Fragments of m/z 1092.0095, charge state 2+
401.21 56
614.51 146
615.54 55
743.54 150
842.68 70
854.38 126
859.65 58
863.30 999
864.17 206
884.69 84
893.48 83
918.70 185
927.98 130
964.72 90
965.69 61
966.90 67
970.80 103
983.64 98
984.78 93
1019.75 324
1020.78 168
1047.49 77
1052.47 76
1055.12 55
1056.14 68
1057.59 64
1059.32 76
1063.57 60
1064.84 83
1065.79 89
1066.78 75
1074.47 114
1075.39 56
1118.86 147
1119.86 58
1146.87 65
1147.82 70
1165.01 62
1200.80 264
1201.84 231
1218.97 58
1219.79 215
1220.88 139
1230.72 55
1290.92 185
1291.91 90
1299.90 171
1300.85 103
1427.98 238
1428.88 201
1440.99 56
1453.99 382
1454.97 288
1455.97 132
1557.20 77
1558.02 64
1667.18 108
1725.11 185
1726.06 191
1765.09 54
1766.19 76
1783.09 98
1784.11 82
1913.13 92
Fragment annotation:
401.21  y3
614.51  y5
743.54  y6
842.68  y7
970.80  y8
1200.80  y10
1299.90  y11
1427.98  y13
1725.11  y16
863.30  y16^2
884.69  b9
983.64  b10
1440.99  b14
1783.09  b17
918.70  y17-H2O^2
1765.09  b17-H2O
1766.19  b17-NH3
615.54  y5 iso1
1201.84  y10 iso1
1300.85  y11 iso1
1428.88  y13 iso1
1726.06  y16 iso1
1784.11  b17 iso1
Rank 1: ESIEPAEGAVDDQVENVEPR
ID confidence: secure
Close rivals: none
Modified residues: none
Formula: C90H143N25O38
Precursor mass error: +0.9 ppm
Matched intensity: 46%
Backbone bonds with an ion: 9 of 19
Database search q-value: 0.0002
Order taken from the database: E1-E4, P5-E7, G8-A9, N16-V17, E18-R20

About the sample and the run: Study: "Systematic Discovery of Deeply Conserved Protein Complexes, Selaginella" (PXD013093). The sample material stems from Selaginella moellendorffii. Proteolysis was carried out with trypsin. The instrument was Orbitrap Fusion Lumos. The fragment scans are low resolution (about ±0.5 m/z).